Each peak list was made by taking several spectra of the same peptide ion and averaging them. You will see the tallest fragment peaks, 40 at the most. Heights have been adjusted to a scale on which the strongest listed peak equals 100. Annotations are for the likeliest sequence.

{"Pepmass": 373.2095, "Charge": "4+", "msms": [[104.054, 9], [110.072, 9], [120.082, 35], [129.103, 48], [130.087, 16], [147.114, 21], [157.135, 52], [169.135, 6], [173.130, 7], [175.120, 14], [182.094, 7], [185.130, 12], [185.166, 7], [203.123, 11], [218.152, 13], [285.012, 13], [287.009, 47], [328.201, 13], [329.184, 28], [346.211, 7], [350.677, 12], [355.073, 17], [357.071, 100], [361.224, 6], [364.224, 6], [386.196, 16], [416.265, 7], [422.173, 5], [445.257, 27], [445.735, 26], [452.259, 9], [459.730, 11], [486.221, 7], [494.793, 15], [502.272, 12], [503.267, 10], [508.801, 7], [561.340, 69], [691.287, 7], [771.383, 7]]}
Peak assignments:
m/z 147.114: y1 +K
m/z 218.152: y2 +A
m/z 346.211: y3 +Q
m/z 350.677: b6^2
m/z 771.383: b7 +A
m/z 386.196: b7^2
m/z 459.730: b8^2 +F
m/z 129.103: y1-H2O
m/z 130.087: y1-NH3
m/z 328.201: y3-H2O
m/z 329.184: y3-NH3
m/z 110.072: imm(H)
m/z 120.082: imm(F)
Proposed sequence: VKGYDHAFLLQAK
Probability: 0.99
Alternative assignments: none
Modified residues: none; Elemental formula: C70H108N18O18; Monoisotopic mass: 1488.8089 Da; Intensity explained: 31%; From protein: Aldose 1-epimerase (galM, P0A9C3); Taxon: Escherichia coli

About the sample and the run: Sampled organism(s): Escherichia coli. Precursor fragmentation: HCD.